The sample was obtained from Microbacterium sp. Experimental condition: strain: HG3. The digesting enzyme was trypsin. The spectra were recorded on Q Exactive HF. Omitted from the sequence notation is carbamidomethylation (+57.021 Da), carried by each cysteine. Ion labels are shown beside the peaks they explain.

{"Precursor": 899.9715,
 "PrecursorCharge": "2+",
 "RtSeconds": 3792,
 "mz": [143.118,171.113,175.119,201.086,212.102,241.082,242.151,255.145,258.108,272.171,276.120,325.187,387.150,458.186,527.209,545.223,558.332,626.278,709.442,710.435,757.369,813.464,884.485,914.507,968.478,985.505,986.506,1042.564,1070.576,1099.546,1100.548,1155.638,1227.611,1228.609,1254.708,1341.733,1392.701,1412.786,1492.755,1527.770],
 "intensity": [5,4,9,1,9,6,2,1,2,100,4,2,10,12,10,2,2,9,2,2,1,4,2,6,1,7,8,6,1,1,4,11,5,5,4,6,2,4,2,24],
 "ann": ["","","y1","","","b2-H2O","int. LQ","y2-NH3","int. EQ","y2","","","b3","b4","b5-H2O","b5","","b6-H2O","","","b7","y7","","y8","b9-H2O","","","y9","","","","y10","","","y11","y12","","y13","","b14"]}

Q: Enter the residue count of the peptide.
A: It contains 16 residues.

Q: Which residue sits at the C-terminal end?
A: It is arginine (R).

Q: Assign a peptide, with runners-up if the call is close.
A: (+42.01)-SEQASVLQTALNKDPR
Confidence: confident
Likely co-fragmented peptide: DMPNLGANPTNDGNLVR/2 at m/z 899.43, with y5 (558.332) | y9 (985.505) | y10 (1099.546) | y12 (1227.611)